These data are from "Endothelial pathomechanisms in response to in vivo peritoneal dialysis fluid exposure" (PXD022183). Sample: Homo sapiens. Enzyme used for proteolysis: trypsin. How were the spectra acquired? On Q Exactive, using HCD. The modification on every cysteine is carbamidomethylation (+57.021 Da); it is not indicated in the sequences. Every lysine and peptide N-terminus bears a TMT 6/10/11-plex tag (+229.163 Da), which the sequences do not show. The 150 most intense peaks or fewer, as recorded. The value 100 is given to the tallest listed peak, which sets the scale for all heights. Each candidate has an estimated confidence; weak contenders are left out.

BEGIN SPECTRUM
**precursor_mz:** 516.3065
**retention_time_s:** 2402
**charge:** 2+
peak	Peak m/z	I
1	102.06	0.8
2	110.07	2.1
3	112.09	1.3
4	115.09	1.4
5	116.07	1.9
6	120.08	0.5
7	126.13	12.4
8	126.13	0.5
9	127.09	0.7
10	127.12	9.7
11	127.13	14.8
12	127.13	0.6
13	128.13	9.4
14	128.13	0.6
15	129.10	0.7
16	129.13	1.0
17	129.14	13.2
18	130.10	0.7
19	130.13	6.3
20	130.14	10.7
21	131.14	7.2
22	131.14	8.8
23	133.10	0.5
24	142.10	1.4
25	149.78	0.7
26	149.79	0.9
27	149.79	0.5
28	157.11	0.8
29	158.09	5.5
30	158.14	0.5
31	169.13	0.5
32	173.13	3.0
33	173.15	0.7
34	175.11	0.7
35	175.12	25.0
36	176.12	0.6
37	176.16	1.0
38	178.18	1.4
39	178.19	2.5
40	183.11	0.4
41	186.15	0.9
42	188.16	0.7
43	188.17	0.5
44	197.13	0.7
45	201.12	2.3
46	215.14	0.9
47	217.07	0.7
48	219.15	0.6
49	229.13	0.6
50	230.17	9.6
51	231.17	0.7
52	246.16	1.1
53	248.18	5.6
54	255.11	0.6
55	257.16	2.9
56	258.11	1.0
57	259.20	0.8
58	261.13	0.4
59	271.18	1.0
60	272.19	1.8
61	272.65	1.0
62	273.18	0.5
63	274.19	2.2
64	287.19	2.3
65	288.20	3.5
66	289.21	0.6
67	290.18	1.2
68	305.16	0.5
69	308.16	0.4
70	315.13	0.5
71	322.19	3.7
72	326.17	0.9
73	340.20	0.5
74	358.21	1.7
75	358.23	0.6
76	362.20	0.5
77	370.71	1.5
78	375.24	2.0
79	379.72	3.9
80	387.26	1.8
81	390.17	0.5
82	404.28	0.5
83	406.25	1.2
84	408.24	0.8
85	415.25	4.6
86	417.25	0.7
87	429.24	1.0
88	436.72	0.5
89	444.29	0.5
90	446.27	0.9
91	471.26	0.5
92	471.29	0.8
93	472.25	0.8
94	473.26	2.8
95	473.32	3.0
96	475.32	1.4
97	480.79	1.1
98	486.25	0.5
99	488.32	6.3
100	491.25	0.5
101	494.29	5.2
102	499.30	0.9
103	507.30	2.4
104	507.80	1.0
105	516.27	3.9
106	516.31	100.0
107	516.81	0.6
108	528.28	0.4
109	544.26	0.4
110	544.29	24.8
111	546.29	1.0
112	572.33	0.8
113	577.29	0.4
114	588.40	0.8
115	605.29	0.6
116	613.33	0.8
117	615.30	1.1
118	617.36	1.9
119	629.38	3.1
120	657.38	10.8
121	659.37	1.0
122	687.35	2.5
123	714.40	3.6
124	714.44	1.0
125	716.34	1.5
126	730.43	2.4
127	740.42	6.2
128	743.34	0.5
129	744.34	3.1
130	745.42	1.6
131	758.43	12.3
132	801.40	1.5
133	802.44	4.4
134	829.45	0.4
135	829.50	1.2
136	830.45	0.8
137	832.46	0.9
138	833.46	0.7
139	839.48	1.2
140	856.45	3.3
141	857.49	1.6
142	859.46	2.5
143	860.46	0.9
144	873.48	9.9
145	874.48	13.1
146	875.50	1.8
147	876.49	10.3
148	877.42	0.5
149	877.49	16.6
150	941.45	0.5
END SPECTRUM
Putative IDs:
1. GQEITVR | secure
Elemental formula: C41[13C]4H79N12[15N]O14; Monoisotopic mass: 1030.5974 Da; Error: +1.0 ppm; Backbone bonds with an ion: 6 of 6; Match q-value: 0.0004; Protein match: Collagen alpha-1(XII) chain (COL12A1, Q99715); Residues: 2245-2251; Organism: Homo sapiens; Residues whose order the peaks leave open: none
Peaks accounted for: immonium E (102.06), immonium R-17 (112.09), tag reporter (126.13), tag reporter (126.13), tag reporter (127.12), tag reporter (127.13), tag reporter (127.13), tag reporter (128.13), tag reporter (128.13), tag reporter (129.13), tag reporter (129.14), tag reporter (130.13), tag reporter (130.14), tag reporter (131.14), tag reporter (131.14), y1-18 (157.11), y1-17 (158.09), int TV-28 (173.13), y1 (175.12), y1 13C (176.12), int TV-18 (183.11), int IT-18 (197.13), int TV (201.12), int IT (215.14), intact tag (230.17), intact tag 13C (231.17), y2-17 (257.16), int QE (258.11), a1 (259.20), y2 (274.19), b1 (287.19), y3-17 (358.21), y3 (375.24), a2 (387.26), b2 (415.25), y4-17 (471.29), y4 (488.32), p-18^2 (507.30), p-17^2 (507.80), p^2 (516.31), p^2 13C (516.81), b3 (544.29), y5 (617.36), a4 (629.38), b4 (657.38), a5 (730.43), b5-18 (740.42), y6 (745.42), b5 (758.43), a6 (829.50), b6-18 (839.48), b6 (857.49)